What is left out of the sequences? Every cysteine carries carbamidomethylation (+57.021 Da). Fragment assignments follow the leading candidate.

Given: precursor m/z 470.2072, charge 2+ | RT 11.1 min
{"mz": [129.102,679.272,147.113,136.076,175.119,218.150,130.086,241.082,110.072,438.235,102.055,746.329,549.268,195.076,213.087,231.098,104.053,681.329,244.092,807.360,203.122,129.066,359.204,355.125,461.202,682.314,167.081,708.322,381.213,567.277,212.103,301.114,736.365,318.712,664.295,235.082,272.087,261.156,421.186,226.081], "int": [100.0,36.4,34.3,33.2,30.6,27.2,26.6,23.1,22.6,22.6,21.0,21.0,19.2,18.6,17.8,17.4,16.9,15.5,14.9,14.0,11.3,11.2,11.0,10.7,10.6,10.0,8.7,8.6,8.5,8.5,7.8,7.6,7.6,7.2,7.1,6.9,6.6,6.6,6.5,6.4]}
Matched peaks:
- y1+, 147.113
- y2+, 218.150
- y3+, 381.213
- y4+, 438.235
- y5+, 567.277
- y1-H2O+, 129.102
- y1-NH3+, 130.086
- y5-H2O+, 549.268
- y6-NH3+, 664.295
- b2-H2O+, 241.082
- b3-H2O+, 355.125
- a1+, 102.055
- a2+, 231.098
- precursor-H2O++, 461.202
- EN-H2O internal, 226.081
- EN internal, 244.092
- NEG internal, 301.114
- immonium Y, 136.076
Proposed sequence: EENEGYAK (secure, 99%)
Modifications: none
Elemental formula: C39H58N10O17
Mass error: +1.8 ppm
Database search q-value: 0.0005
Protein's organism: Homo sapiens
Measured neutral mass: 938.400 Da
Residues whose order the peaks leave open: E1-N3

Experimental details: The sample derives from Homo sapiens. Recorded for this sample: material: cell lysate; extract: anti-vimentin immunoprecipitation. Protein cleavage by trypsin. Instrument and fragmentation method: Q Exactive HF, HCD.